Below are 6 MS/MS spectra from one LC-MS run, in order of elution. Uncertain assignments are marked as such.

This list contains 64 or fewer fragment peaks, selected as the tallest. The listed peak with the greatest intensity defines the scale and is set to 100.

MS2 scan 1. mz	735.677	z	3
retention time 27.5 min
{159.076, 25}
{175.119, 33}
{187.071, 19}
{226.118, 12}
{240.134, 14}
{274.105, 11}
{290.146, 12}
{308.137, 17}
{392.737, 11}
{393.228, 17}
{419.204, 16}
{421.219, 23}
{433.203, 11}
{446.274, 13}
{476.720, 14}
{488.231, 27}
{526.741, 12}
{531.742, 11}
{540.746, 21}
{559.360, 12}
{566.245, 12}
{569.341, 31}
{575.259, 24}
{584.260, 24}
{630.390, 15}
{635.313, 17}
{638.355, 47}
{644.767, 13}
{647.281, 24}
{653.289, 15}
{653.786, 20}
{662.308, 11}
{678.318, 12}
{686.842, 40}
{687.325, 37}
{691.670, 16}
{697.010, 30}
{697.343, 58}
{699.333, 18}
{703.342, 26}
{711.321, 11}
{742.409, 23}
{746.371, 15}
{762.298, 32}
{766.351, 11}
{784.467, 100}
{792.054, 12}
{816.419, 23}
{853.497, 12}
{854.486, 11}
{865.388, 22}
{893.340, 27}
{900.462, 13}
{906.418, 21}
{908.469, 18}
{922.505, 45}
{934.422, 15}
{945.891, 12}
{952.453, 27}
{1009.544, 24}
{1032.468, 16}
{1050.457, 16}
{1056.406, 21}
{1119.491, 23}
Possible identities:
* DASPGRGSHSQSSS(+79.97)PGALTLGR (leaning, 80%)
* DASPGRGSHSQSS(+79.97)SPGALTLGR (doubtful, 10%)
Same sequence; the site is what is uncertain.
Precursor neutral mass: 2204.009 Da
Assignments (first sequence): 159.076 [a(2)] | 175.119 [y(1)] | 187.071 [b(2)] | 226.118 [internal PGA] | 274.105 [b(3)] | 392.737 [y(8)++] | 433.203 [b(9)++] | 446.274 [y(4)] | 476.720 [b(10)++] | 531.742 [b(11)-H2O++] | 540.746 [b(11)++] | 559.360 [y(5)] | 575.259 [b(12)-H2O++] | 584.260 [b(12)++] | 630.390 [y(6)] | 662.308 [y(13)-NH3++] | 784.467 [y(8)] | 853.497 [y(9)-H3PO4] | 865.388 [b(9)] | 934.422 [b(10)-H2O]

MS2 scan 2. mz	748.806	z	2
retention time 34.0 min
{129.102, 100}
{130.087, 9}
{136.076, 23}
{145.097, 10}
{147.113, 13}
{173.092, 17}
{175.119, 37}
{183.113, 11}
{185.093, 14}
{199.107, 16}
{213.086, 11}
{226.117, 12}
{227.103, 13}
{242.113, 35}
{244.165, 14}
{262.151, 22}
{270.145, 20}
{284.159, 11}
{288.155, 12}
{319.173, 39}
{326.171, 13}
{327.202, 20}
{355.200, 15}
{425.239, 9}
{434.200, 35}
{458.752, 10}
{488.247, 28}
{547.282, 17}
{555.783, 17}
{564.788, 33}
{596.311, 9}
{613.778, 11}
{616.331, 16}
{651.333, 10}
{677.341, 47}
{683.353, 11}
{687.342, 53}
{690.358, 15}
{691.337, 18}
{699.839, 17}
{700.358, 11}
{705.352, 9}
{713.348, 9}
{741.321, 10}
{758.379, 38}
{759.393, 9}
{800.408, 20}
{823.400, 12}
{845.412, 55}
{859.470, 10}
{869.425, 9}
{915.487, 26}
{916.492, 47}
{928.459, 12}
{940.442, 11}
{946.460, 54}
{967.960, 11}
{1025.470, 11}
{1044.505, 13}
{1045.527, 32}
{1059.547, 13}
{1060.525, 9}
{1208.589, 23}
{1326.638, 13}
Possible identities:
* TAS(+79.97)LTSAAS(+79.97)IDGSR (fairly confident, 95%)
Share of listed intensity explained: 34%
Precursor neutral mass: 1495.597 Da
Assignments: 145.097 [a(2)] | 173.092 [b(2)] | 175.119 [y(1)] | 242.113 [b(3)-H3PO4] | 262.151 [y(2)] | 319.173 [y(3)] | 355.200 [b(4)-H3PO4] | 434.200 [y(4)] | 547.282 [y(5)] | 613.778 [y(12)-H3PO4++] | 687.342 [y(7)-H3PO4] | 758.379 [y(8)-H3PO4] | 845.412 [y(9)-H3PO4] | 946.460 [y(10)-H3PO4] | 1059.547 [y(11)-H3PO4]

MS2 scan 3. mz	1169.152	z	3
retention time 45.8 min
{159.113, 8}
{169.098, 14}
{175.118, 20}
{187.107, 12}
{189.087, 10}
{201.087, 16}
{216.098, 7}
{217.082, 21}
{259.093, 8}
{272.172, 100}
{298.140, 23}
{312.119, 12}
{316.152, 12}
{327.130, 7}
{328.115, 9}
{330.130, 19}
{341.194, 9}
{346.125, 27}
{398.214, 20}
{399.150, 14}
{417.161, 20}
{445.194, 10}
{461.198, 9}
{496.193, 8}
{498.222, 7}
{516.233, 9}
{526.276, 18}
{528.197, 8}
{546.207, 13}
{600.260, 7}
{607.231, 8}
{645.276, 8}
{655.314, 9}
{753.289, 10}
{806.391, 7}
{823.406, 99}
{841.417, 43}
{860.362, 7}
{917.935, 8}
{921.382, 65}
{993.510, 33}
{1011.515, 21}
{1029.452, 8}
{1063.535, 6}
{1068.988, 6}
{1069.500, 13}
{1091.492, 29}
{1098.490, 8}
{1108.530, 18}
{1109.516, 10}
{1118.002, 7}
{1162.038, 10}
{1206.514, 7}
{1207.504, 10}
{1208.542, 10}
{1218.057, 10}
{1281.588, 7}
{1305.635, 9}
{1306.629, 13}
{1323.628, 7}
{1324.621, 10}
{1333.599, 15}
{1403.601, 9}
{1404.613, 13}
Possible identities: unassigned
Precursor neutral mass: 3504.434 Da

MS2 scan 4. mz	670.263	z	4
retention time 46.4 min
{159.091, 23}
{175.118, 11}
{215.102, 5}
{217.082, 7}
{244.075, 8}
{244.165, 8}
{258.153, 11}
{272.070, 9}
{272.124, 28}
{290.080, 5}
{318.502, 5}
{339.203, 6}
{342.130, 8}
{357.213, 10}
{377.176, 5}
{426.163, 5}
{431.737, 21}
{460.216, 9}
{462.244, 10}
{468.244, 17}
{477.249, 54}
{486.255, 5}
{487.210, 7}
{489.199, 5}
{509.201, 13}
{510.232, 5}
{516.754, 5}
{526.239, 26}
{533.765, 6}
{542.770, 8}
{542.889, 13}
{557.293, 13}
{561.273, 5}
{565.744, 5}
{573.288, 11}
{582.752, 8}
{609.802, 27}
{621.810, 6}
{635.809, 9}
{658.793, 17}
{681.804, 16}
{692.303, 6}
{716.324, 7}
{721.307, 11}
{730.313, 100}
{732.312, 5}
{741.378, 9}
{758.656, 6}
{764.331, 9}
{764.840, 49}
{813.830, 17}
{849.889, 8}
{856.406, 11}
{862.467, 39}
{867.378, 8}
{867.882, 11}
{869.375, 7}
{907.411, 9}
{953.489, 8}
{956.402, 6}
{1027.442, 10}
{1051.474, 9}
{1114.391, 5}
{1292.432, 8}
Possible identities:
* EC(+57.02)SEFGHSDTC(+57.02)WMPGQSS(+79.97)PSRR (tentative, 60%)
* EC(+57.02)SEFGHSDTC(+57.02)WMPGQS(+79.97)SPSRR (doubtful, 25%)
Same sequence; the site is what is uncertain.
Precursor neutral mass: 2677.023 Da
Assignments (first sequence): 159.091 [W immonium] | 175.118 [y(1)] | 258.153 [y(4)++] | 272.070 [b(2)-H2O] | 290.080 [b(2)] | 477.249 [y(9)-H3PO4++] | 526.239 [y(9)++] | 542.770 [y(10)-H3PO4++] | 582.752 [y(10)-H2O++] | 635.809 [y(11)-H3PO4++] | 867.378 [y(15)-H3PO4++] | 867.882 [y(15)-H3PO4++ M+1] | 953.489 [y(9)-H3PO4] | 1051.474 [y(9)] | 1292.432 [b(11)-H2O]

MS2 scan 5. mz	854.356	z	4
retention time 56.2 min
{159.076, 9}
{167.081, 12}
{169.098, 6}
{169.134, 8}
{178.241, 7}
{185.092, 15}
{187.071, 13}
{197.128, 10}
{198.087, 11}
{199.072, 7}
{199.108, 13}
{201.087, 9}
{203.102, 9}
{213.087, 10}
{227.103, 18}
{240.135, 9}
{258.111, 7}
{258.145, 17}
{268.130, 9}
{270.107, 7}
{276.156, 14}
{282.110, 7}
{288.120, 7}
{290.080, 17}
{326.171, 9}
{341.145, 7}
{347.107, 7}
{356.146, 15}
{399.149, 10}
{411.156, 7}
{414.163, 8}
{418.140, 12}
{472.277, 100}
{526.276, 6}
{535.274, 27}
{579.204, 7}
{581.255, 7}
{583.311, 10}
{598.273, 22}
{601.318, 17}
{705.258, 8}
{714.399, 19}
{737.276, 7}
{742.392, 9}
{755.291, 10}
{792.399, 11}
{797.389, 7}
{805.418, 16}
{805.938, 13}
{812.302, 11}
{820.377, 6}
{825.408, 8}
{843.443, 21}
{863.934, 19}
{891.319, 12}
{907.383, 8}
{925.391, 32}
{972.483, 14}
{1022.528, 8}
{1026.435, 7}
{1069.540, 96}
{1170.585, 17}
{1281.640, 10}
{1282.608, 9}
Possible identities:
* GSAES(+79.97)PDEGITTTEGEGEC(+57.02)EQTPEELEPVEK (leaning, 75%)
* GS(+79.97)AESPDEGITTTEGEGEC(+57.02)EQTPEELEPVEK (doubtful, 10%)
Same sequence; the site is what is uncertain.
Precursor neutral mass: 3413.395 Da
Assignments (first sequence): 159.076 [internal SA] | 169.134 [internal PV-CO] | 185.092 [internal PD-CO] | 187.071 [internal EG] | 197.128 [internal PV] | 198.087 [b(3)-H2O] | 199.108 [internal TP] | 201.087 [internal AE] | 203.102 [internal TT] | 213.087 [internal PD] | 227.103 [internal PE] | 258.145 [y(2)-H2O] | 270.107 [internal SAE-H2O] | 276.156 [y(2)] | 288.120 [internal SAE] | 290.080 [internal EC(+57.02)] | 326.171 [internal EPV] | 356.146 [internal PEE] | 399.149 [internal PDEG] | 414.163 [b(5)-H3PO4] | 418.140 [internal C(+57.02)EQ] | 472.277 [y(4)] | 526.276 [y(9)-H2O++] | 535.274 [y(9)++] | 583.311 [y(5)-H2O] | 598.273 [internal PEELE] | 601.318 [y(5)] | 714.399 [y(6)] | 755.291 [b(8)-H3PO4] | 812.302 [b(9)-H3PO4] | 843.443 [y(7)] | 925.391 [b(10)-H3PO4] | 972.483 [y(8)] | 1026.435 [b(11)-H3PO4] | 1069.540 [y(9)] | 1170.585 [y(10)]

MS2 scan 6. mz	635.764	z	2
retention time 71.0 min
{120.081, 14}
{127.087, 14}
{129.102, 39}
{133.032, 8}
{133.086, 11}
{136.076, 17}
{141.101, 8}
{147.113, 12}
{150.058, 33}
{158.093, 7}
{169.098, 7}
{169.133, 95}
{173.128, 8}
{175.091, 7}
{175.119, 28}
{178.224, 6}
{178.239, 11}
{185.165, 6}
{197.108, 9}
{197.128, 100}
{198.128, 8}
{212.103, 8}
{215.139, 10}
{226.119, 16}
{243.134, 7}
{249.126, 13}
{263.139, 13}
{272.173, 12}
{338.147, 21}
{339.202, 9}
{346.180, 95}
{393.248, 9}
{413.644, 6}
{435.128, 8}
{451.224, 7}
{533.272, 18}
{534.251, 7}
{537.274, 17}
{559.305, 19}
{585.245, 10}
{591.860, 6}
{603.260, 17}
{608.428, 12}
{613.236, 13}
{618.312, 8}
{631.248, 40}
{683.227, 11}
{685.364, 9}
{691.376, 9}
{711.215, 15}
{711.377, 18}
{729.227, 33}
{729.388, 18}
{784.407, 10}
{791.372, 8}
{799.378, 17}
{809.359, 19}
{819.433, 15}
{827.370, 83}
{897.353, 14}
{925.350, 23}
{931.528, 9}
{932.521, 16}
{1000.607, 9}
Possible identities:
* S(+79.97)PTS(+79.97)PVPVPVM (leaning, 65%)
* SPT(+79.97)S(+79.97)PVPVPVM (doubtful, 20%)
* S(+79.97)PT(+79.97)SPVPVPVM (doubtful, 10%)
Same sequence; the site is what is uncertain.
Precursor neutral mass: 1269.513 Da
Assignments (first sequence): 150.058 [y(1)] | 249.126 [y(2)] | 346.180 [y(3)] | 393.248 [internal PVPV] | 435.128 [b(4)-H3PO4] | 631.248 [b(6)-H3PO4] | 711.215 [b(6)-H2O] | 729.227 [b(6)] | 827.370 [b(8)-H3PO4] | 897.353 [a(8)] | 925.350 [b(8)]

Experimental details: The origin of the sample is Mus musculus. The sample: strain: C57; material: sensorimotor cortex homogenate; treatment: alpha-synuclein preformed fibrils; time: 3 months post-injection; extract: phosphopeptide enrichment (PolyMAC). Protein cleavage by trypsin. MS instrument: Orbitrap Fusion Lumos | fragmentation: HCD.